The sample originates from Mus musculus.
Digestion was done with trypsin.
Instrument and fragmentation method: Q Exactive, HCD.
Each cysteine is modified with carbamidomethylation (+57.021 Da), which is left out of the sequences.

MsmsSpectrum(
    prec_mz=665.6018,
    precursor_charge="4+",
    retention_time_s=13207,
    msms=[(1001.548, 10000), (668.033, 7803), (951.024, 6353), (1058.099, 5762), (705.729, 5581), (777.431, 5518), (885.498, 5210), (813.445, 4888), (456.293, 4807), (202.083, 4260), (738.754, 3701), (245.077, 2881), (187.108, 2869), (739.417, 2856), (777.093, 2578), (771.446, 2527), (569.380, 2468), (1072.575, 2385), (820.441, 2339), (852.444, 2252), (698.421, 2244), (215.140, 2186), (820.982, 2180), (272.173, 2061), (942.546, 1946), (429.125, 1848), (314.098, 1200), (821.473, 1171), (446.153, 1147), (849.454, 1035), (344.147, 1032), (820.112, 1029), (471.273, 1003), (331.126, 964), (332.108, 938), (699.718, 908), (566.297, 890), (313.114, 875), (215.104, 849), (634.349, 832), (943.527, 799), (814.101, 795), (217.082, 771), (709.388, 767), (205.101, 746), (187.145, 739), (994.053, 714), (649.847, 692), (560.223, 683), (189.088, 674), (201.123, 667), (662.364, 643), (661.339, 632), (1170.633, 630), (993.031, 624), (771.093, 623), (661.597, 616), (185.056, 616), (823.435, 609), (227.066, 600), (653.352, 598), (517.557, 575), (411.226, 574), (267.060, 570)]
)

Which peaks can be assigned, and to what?
b2-NH3 = 185.056, int DV-CO = 187.108, int LT-CO = 187.145, int SE-CO = 189.088, b2 = 202.083, int DV = 215.104, int LT = 215.140, int SE = 217.082, int ED-H2O = 227.066, int ED = 245.077, y2 = 272.173, b3-H2O = 313.114, b3-NH3 = 314.098, b3 = 331.126, int SED = 332.108, int EDV = 344.147, b4-NH3 = 429.125, b4 = 446.153, y4 = 456.293, y8++ = 471.273, y5 = 569.380, y16+++ = 634.349, precursor-NH3++++ = 661.339, y17+++ = 668.033, y6 = 698.421, y18+++ = 705.729, y19+++ = 738.754, y13++ = 771.446, y20+++ = 777.093, y20+++ isotope = 777.431, y7 = 813.445, y21+++ = 820.112, y21+++ isotope = 820.441, y14++ = 820.982, y15++ = 885.498, y16++ = 951.024, y17-NH3++ = 993.031, y17++ = 1001.548, y18++ = 1058.099, y9 = 1072.575

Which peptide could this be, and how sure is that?
NSEDVLTMEVVRTIMKDEIAIPR
Confidence: almost certain, 99%

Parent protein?
Solute carrier family 22 (organic cation transporter), member 26 (Slc22a26, Q91WJ2), residues 310 to 332.

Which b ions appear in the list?
b2, b3 and b4.